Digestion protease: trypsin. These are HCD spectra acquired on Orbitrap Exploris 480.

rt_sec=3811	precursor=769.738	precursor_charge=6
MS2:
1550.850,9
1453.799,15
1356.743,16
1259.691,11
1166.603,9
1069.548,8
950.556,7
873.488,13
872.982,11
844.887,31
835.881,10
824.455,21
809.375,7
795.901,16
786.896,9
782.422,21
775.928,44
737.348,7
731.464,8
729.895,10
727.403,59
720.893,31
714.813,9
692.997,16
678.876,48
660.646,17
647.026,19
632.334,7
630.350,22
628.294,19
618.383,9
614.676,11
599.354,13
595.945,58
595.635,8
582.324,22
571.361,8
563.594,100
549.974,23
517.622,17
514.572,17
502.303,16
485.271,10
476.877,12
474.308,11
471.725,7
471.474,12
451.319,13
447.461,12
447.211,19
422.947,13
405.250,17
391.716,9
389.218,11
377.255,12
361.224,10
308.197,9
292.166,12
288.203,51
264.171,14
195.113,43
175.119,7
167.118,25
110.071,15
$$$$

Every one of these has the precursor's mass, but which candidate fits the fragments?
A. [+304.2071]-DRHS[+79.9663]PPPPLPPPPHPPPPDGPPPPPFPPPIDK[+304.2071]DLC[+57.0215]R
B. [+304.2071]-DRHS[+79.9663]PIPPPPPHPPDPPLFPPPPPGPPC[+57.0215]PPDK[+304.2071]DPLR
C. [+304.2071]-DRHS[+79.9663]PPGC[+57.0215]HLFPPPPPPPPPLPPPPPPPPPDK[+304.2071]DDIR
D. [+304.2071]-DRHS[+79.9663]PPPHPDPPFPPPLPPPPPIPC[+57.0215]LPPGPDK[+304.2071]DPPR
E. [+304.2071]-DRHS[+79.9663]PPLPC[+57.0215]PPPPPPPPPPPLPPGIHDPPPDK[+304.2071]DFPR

C
Matched b and y ions stand at 1 for A, 2 for B, 28 for C, 2 for D and 2 for E.

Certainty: 0.99
What each peak is:
mz,ion
563.594,b11+++
727.403,y10++
595.945,b12+++
288.203,y2
678.876,y9++
775.928,y11++
195.113,internal-PP
844.887,b11++
167.118,internal-PP-CO
549.974,y12+++
582.324,y13+++
630.350,y8++
824.455,y12++
782.422,b4-H3PO4
628.294,b13+++
647.026,y15+++
660.646,b14+++
514.572,b10+++
405.250,internal-PPPL
517.622,y11+++
692.997,b15+++
1356.743,y9
502.303,internal-PPPPL
795.901,b11-H3PO4++
110.071,immonium H
1453.799,y10
599.354,internal-PPPPPL
873.488,y13++ 13C
476.877,b9+++
292.166,internal-PPP
1259.691,y8
389.218,internal-PPPP
614.676,y14+++
872.982,y13++
485.271,y10+++
835.881,b11-H2O++
714.813,b9++
308.197,internal-PPL
1550.850,y11
391.716,b4-H3PO4++
175.119,y1
950.556,y5